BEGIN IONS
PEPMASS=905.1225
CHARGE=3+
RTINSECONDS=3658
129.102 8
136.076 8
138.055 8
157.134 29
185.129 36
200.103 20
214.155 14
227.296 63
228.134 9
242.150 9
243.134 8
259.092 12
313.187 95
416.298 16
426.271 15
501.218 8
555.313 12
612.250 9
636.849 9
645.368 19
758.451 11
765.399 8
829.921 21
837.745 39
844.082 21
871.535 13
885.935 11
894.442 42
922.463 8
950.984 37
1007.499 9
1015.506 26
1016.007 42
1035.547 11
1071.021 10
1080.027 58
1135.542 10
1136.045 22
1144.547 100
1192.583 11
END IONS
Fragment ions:
  416.298 y3+ +RLK
  645.368 y5+ +ND
  758.451 y6+ +I
  871.535 y7+ +L
  636.849 y11++
  765.399 y13++ +EQ
  829.921 y14++ +E
  894.442 y15++ +E
  950.984 y16++ +L
  1015.506 y17++ +E
  1080.027 y18++ +E
  1144.547 y19++ +E
  185.129 b2+ +IA
  313.187 b3+ +Q
  426.271 b4+ +L
  555.313 b5+ +E
  129.102 y1-H2O+
  885.935 y15-NH3++
  1071.021 y18-H2O++
  1135.542 y19-H2O++
  1136.045 y19-NH3++
  1192.583 y20-NH3++
  157.134 a2+
  200.103 internal AQ
  214.155 internal QL-CO
  228.134 internal IN
  242.150 internal QL
  243.134 internal LE
  259.092 internal EE
  501.218 internal LEEE
  1016.007 y17++ iso1
Proposed peptide: IAQLEEELEEEQGNTELINDRLK
Confidence in the match: 99%
Mods: none
Mass error: +0.1 ppm
Share of listed intensity explained: 81%
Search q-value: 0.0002
Species: Homo sapiens
Neutral mass: 2712.346 Da
Residues the ladder does not order: I1-A2, E11-Q12, G13-E16, N19-D20, R21-K23

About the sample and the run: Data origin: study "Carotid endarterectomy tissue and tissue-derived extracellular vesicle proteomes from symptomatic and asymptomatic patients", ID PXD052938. The sample under study is from Homo sapiens. Carotid endarterectomy specimens from symptomatic and asymptomatic patients were dissected into the maximally diseased plaque zone and adjacent marginal zones. Extracellular vesicles were isolated from each region and profiled by label-free proteomics alongside a subset of intact tissues. The aim is to see how the plaque vesicle proteome differs by symptom status and tissue region. The proteins had been digested by trypsin. Instrument: Orbitrap Exploris 480, HCD.